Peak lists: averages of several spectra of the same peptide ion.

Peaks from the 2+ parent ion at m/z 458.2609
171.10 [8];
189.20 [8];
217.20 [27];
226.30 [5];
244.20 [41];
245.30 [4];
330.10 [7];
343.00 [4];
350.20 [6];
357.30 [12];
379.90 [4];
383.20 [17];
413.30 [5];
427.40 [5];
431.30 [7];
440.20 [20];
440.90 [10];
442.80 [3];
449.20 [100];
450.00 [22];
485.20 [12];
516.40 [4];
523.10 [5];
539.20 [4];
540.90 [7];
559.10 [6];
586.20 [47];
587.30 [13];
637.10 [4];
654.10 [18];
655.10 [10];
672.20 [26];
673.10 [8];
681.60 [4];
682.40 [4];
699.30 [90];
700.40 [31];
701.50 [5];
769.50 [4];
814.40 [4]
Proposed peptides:
- TDLTQIPK	0.99
PTMs: none
Elemental formula: C40H70N10O14
Theoretical neutral mass: 914.5073 Da
Bonds covered: 7 of 7
From protein: Acid stress chaperone HdeB (hdeB, P0AET2)
Location: 75-82
Protein's organism: Escherichia coli
Fragment annotation:
189.20  a2
217.20  b2
244.20  y2
330.10  b3
350.20  y6++
357.30  y3
413.30  b4-H2O
431.30  b4
449.20  p-H2O++
485.20  y4
559.10  b5
586.20  y5
587.30  y5 13C
654.10  b6-H2O
672.20  b6
673.10  b6 13C
682.40  y6-NH3
699.30  y6
700.40  y6 13C
769.50  b7
814.40  y7

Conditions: The sample comes from Escherichia coli. Precursor fragmentation: CID. The fragment scans are low resolution (about ±0.5 m/z).